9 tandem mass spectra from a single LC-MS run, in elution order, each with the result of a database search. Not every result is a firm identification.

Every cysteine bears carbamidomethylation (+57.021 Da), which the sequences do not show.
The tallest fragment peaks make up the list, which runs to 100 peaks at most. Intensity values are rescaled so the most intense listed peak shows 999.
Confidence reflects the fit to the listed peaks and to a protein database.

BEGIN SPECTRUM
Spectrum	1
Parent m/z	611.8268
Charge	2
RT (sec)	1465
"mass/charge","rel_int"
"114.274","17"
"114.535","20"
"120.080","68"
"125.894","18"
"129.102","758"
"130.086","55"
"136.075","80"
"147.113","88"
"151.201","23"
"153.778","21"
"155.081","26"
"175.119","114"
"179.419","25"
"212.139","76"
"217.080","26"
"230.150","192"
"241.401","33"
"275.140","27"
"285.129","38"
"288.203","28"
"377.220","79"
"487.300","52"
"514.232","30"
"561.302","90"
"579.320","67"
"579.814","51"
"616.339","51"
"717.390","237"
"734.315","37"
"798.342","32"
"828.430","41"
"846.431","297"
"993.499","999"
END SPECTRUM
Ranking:
- TKFETEQALR (99%)
Modifications: none | Intensity explained: 60% | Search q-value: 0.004
Ion assignments: {"y8": 993.499, "y7": 846.431, "y6": 717.390, "b2": 230.150, "y1": 175.119, "y9++": 561.302, "b3": 377.220, "b2-H2O": 212.139, "imm. F": 120.080, "y4": 487.300, "y5": 616.339, "y2": 288.203}

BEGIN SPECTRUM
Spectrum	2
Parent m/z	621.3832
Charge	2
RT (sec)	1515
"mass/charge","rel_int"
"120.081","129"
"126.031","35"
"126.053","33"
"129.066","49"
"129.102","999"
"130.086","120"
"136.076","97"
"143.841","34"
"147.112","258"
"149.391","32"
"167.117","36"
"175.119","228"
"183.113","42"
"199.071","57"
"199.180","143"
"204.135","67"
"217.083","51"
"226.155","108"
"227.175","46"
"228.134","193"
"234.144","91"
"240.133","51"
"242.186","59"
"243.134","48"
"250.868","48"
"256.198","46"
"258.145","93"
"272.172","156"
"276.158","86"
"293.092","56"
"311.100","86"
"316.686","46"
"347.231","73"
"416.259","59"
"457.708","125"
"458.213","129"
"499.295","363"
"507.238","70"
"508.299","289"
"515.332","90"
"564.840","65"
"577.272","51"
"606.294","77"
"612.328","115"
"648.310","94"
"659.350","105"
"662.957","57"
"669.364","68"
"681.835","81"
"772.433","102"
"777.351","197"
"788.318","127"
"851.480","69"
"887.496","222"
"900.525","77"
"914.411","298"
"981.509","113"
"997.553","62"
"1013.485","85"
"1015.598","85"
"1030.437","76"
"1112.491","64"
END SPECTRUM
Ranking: not identified

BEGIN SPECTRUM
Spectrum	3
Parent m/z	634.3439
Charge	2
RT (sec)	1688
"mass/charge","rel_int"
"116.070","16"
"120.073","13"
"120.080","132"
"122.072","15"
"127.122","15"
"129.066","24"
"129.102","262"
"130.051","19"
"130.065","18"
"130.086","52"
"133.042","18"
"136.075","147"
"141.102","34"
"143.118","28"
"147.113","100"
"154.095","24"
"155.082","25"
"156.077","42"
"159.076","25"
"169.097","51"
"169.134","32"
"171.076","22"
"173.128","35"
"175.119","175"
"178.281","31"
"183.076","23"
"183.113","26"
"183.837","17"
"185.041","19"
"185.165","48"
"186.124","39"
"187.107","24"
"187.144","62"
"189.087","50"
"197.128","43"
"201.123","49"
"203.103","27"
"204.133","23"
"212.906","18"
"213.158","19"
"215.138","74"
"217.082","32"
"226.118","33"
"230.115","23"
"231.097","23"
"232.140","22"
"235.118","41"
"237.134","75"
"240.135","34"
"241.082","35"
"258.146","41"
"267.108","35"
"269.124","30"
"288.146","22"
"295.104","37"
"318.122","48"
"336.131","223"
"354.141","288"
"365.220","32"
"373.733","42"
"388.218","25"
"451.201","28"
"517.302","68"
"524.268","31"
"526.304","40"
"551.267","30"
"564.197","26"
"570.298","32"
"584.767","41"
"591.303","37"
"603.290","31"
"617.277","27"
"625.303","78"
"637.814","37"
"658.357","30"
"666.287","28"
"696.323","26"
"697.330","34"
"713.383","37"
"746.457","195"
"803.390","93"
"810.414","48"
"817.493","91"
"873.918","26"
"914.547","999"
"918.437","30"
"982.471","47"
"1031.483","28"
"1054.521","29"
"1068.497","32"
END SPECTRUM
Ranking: no reliable match

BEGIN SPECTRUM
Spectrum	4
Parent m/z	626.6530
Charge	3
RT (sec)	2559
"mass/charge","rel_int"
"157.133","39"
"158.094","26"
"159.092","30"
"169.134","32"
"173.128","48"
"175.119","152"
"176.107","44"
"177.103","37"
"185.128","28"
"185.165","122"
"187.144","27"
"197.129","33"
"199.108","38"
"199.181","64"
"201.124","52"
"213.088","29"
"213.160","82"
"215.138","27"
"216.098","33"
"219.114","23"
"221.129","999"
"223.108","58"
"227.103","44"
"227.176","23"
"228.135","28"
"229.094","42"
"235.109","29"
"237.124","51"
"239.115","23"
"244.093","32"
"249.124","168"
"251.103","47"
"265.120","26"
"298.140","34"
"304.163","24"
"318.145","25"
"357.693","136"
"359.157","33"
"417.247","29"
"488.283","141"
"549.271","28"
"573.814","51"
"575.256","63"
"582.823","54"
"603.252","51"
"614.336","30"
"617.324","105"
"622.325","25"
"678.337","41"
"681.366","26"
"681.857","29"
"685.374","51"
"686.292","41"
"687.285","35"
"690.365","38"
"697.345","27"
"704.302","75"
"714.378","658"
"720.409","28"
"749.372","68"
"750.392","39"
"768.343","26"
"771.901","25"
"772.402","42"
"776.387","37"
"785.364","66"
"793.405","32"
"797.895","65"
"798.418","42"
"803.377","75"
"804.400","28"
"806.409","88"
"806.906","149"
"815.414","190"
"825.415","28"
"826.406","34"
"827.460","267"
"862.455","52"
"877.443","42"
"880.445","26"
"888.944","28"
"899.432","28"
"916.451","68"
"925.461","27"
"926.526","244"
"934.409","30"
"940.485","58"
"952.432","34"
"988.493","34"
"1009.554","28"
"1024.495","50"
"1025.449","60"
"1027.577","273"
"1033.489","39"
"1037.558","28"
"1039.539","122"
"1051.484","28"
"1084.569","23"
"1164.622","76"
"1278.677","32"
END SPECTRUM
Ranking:
- TFSYTNHTVLPEALER (99%)
Modifications: none | Intensity explained: 70% | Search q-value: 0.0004
Ion assignments: {"a2": 221.129, "y6": 714.378, "y9": 1027.577, "y7": 827.460, "y8": 926.526, "y14++": 815.414, "b2": 249.124, "y1": 175.119, "y14-NH3++": 806.906, "y4": 488.283, "y6++": 357.693, "int VL-CO": 185.165, "y5": 617.324, "y14-H2O++": 806.409, "int VL": 213.160, "y10": 1164.622, "int SY-CO": 223.108, "y10++": 582.823, "int TV": 201.124, "int YT-CO": 237.124, "y10-H2O++": 573.814, "int TV-CO": 173.128, "int SY": 251.103, "int PE": 227.103, "y13++ M+1": 772.402, "int AL-CO": 157.133, "int PE-CO": 199.108, "y12++": 690.365, "int PEA": 298.140, "int TN": 216.098, "y11": 1278.677, "b8-H2O": 934.409, "int FS": 235.109, "y3": 417.247, "y12-NH3++": 681.857, "y9-H2O": 1009.554, "b9": 1051.484, "int AL": 185.128, "y15++": 888.944, "y6-NH3": 697.345, "int YT": 265.120, "y12-H2O++": 681.366, "y1-NH3": 158.094, "y15-NH3++": 880.445, "b3-H2O": 318.145, "y13++": 771.901, "y2": 304.163, "int HT": 239.115}

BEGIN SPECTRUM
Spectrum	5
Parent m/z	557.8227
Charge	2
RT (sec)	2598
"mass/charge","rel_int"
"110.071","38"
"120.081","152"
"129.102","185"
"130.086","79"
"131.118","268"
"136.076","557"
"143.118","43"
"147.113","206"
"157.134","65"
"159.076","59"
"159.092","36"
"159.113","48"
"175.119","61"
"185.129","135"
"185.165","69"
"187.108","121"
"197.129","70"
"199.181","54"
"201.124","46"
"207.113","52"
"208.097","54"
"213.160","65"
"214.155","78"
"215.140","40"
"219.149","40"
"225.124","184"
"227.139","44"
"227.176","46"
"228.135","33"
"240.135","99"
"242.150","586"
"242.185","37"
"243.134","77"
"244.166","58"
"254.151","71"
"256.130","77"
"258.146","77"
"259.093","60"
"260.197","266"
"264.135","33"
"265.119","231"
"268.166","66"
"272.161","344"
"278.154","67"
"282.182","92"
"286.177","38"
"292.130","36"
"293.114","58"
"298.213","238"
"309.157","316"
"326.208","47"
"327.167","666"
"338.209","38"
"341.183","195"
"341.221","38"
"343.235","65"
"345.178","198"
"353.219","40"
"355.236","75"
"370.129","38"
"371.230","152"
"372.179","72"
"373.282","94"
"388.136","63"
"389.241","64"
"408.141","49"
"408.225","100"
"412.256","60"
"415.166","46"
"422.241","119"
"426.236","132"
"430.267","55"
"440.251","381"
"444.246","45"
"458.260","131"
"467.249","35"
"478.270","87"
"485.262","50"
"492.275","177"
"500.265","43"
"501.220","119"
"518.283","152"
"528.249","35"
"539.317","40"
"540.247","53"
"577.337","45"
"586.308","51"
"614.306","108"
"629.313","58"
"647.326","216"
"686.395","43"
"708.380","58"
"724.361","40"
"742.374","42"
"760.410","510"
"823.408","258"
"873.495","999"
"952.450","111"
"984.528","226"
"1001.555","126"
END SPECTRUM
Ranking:
- IQILEEELK (99%)
Modifications: none | Intensity explained: 38% | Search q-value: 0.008
Ion assignments: {"y7": 873.495, "b2": 242.150, "y6": 760.410, "y2": 260.197, "y8-NH3": 984.528, "y5": 647.326, "y1": 147.113, "y1-H2O": 129.102, "b2-NH3": 225.124, "y8-H2O++": 492.275, "y4": 518.283, "y3-H2O": 371.230, "y8": 1001.555, "int LEEE": 501.220, "y1-NH3": 130.086, "a2": 214.155, "b3": 355.236, "int LEE": 372.179, "y3": 389.241, "int EEE": 388.136, "y5-H2O": 629.313, "int ILEE": 485.262, "b3-NH3": 338.209, "y2-H2O": 242.185}

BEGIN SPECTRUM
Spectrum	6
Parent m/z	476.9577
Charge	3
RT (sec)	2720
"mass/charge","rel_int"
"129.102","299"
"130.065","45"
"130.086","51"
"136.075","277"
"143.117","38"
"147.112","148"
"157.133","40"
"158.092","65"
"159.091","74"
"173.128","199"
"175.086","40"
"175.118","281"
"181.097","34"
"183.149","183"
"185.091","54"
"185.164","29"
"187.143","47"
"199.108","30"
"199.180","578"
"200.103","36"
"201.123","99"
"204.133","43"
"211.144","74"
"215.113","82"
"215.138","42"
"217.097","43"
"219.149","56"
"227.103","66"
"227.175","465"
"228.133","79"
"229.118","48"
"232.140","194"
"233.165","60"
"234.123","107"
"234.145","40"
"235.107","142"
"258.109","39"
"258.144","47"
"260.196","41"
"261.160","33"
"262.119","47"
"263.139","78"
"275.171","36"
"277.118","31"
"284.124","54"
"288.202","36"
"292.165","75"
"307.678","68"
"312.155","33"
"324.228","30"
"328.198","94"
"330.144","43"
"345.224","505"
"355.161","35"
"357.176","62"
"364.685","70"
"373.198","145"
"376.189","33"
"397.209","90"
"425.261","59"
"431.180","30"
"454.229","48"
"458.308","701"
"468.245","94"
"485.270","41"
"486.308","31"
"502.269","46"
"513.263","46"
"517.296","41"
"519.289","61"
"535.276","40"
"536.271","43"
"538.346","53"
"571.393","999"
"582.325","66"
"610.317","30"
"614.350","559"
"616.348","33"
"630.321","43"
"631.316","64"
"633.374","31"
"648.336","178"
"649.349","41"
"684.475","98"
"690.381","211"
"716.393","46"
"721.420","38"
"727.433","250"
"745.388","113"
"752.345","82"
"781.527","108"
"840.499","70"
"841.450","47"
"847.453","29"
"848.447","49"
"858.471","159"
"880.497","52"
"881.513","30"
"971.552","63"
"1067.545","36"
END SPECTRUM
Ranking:
- SFPVNLSILLGIR (95%)
Modifications: none | Intensity explained: 31% | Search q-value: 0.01
Ion assignments: {"y5": 571.393, "y4": 458.308, "y3": 345.224, "y1": 175.118, "b8": 858.471, "b2": 235.107, "b7": 745.388, "y6": 684.475, "y3-NH3": 328.198, "y1-NH3": 158.092, "b9": 971.552, "b8-NH3": 841.450, "b2-H2O": 217.097, "y2": 288.202}

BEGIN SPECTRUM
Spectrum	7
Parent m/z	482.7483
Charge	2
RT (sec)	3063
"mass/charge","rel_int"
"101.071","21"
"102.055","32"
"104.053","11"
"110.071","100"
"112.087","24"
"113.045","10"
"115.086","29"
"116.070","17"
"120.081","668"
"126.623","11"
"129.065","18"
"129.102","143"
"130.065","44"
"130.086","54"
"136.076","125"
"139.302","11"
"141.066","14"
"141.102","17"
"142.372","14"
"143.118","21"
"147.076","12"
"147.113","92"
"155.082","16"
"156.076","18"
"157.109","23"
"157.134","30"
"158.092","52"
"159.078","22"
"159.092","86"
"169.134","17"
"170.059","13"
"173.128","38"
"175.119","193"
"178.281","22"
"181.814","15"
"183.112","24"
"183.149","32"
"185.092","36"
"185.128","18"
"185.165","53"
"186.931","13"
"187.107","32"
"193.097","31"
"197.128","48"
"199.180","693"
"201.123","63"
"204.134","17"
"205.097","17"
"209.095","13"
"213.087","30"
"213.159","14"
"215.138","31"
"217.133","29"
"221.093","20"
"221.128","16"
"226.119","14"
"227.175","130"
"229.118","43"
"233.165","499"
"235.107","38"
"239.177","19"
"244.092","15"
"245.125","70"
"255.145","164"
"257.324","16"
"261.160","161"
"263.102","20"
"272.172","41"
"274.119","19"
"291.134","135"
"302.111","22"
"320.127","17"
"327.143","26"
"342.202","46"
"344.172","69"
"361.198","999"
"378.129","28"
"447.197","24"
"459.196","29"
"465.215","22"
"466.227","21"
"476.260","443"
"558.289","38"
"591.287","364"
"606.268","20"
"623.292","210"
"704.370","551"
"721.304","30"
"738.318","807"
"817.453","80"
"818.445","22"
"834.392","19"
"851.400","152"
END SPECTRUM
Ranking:
- LIDFDWR (35%)
- IIDFDWR (35%)
Ion assignments, taking the likeliest candidate: {"y2": 361.198, "y5": 738.318, "a2": 199.180, "imm. F": 120.081, "y4": 623.292, "y1": 175.119, "y6": 851.400, "b2": 227.175, "imm. W": 159.092, "y2-NH3": 344.172, "int ID-CO": 201.123, "y1-NH3": 158.092, "b3": 342.202, "int ID": 229.118, "int DF-CO": 235.107, "y3-NH3": 459.196, "int DFD": 378.129, "imm. R-NH3": 112.087, "y1-H2O": 157.109, "int DW": 302.111, "y4-NH3": 606.268, "int DF": 263.102, "int DW-CO": 274.119}

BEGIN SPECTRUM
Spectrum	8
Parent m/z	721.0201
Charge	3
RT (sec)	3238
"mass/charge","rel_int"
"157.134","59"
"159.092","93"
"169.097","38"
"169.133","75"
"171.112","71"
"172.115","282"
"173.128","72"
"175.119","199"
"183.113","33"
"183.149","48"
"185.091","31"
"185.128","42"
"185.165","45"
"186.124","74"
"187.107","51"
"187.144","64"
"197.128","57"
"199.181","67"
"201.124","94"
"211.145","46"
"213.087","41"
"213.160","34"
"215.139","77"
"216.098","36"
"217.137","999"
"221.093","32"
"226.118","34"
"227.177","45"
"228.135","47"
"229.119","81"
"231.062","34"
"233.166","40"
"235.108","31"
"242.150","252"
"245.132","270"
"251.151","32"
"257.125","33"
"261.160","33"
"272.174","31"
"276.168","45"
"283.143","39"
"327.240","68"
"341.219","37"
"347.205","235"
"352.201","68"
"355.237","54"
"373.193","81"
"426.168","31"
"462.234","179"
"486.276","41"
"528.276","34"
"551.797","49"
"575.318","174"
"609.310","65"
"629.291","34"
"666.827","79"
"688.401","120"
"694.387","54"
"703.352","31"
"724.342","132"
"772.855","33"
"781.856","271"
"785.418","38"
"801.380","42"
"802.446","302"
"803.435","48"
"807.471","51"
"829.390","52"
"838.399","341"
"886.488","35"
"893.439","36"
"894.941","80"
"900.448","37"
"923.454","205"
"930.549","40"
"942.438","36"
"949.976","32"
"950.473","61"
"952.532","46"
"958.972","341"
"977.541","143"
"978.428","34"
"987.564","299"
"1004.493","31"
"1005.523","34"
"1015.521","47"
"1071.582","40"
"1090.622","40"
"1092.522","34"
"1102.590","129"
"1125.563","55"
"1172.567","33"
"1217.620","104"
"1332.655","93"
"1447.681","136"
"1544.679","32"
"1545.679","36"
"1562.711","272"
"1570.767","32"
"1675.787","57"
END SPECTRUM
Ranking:
- MIAGLLDDDDDGKNLLDATR (99%)
Modifications: none | Intensity explained: 72% | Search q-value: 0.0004
Ion assignments: {"a2": 217.137, "y18++": 958.972, "y15++": 838.399, "y7": 802.446, "y9": 987.564, "y14": 1562.711, "y14++": 781.856, "b2": 245.132, "int IAG": 242.150, "y3": 347.205, "y17++": 923.454, "y1": 175.119, "y4": 462.234, "y5": 575.318, "y13": 1447.681, "y13++": 724.342, "y10": 1102.590, "y6": 688.401, "y11": 1217.620, "int LD-CO": 201.124, "y12": 1332.655, "int LD": 229.119, "b4": 373.193, "y16++": 894.941, "y12++": 666.827, "int GK": 186.124, "int GL": 171.112, "int LL-CO": 199.181, "y11++": 609.310, "y18-H2O++ M+1": 950.473, "int IA-CO": 157.134, "y15": 1675.787, "int IAGL": 355.237, "y15-H2O++": 829.390, "y10++": 551.797, "int NL": 228.135, "y19++": 1015.521, "y2": 276.168, "int LL": 227.177, "int IA": 185.128, "b5": 486.276, "y8": 930.549, "y7-NH3": 785.418, "int NLL": 341.219, "y14-NH3": 1545.679, "int DD": 231.062, "y14-H2O++": 772.855, "y18-H2O++": 949.976, "y14-H2O": 1544.679}

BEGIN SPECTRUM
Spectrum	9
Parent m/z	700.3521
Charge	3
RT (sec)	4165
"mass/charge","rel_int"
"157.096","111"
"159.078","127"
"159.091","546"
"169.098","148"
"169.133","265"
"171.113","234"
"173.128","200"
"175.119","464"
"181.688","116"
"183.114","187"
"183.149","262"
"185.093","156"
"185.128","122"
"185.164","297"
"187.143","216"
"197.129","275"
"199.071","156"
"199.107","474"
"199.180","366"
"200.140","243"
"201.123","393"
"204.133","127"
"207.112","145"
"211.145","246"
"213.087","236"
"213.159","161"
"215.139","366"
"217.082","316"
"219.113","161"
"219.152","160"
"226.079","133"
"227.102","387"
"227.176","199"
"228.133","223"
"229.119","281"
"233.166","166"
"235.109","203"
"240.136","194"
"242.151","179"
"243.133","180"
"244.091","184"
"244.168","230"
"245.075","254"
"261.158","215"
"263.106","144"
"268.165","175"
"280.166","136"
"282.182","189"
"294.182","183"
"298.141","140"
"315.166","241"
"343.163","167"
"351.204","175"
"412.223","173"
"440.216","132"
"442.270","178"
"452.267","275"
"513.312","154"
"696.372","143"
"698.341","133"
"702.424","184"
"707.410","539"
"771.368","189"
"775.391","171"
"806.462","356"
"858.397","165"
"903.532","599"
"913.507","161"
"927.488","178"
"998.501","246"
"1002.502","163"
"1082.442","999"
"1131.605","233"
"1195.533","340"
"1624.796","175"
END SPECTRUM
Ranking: unidentified

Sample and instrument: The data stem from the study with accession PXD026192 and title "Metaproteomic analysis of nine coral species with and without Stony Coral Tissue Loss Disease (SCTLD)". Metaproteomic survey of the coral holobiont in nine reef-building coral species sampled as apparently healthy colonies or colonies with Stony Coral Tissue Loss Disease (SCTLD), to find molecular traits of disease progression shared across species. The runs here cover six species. Experimental condition: organism: Meandrina meandrites; material: coral nubbin (tissue with skeleton). Digestion protease: trypsin. The instrument was Orbitrap Fusion Lumos.